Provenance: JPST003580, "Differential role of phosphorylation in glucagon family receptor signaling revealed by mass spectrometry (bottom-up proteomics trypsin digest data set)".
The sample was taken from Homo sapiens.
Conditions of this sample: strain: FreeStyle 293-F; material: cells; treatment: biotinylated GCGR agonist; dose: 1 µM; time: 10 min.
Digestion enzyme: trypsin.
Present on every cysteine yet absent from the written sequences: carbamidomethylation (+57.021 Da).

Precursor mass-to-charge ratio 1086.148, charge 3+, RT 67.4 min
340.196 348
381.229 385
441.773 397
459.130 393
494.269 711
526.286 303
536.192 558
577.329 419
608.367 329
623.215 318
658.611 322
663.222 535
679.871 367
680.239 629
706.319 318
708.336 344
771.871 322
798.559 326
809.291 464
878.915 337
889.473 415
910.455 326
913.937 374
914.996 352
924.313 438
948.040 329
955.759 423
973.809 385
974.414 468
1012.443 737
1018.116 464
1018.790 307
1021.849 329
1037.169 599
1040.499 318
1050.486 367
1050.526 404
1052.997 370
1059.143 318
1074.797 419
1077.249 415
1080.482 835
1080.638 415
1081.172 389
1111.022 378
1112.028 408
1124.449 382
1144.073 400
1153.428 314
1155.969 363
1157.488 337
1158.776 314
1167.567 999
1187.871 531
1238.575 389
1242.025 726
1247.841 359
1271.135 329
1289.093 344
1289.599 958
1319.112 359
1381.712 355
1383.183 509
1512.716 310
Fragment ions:
536.192 → y4+
623.215 → y5+
680.239 → y6+
809.291 → y7+
924.313 → y8+
1155.969 → y21++
1242.025 → y23++
1052.997 → b20++
1289.093 → b24++
663.222 → y6-NH3+
526.286 → b5-H2O+
1080.482 → prec-NH3+++
1289.599 → b24++ isotope
Candidate sequences: {"TLLSETETATSNALSGYHVEDLDEGSCNGW": "probable, 90%"}
Modifications: only the fixed ones; Elemental formula: C136H206N36O55S; Monoisotopic mass: 3255.4150 Da; Cleavages seen: 8 of 29; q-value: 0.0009; Protein's organism: Homo sapiens; Neutral mass: 3255.422 Da; Order not fixed by the main ion series: T1-E7, T8-A9, T10-E20, D21-L22, C27-W30